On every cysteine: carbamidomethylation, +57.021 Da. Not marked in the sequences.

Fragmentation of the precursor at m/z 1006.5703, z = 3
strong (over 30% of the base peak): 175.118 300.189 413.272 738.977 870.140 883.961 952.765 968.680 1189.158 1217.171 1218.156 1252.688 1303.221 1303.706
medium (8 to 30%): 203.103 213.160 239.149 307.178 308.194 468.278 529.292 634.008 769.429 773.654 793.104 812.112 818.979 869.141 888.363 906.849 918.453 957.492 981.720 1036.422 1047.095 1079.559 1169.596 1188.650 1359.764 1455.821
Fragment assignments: {"y1": 175.118, "b3": 300.189, "b4": 413.272, "y14^2": 818.979, "y18^2": 1047.095, "y20^2": 1188.650, "y21^2": 1217.171, "y22^2": 1252.688, "y23^2": 1303.221, "y24^2": 1359.764}
Call: SLVITAGPWTNQLLRPLGIEMPLQTLR [strong, 90%]
Mods: none
Molecular formula: C137H229N37O37S
Calculated mass: 3016.6896 Da
Precursor error: -0.2 ppm
Share of listed intensity explained: 36%
Cleavages seen: 8 of 26
Species: Homo sapiens

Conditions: The sample originates from Homo sapiens. Peptides were generated by digestion with trypsin. The mass spectrometer used for acquisition was 6550 iFunnel Q-TOF LC/MS.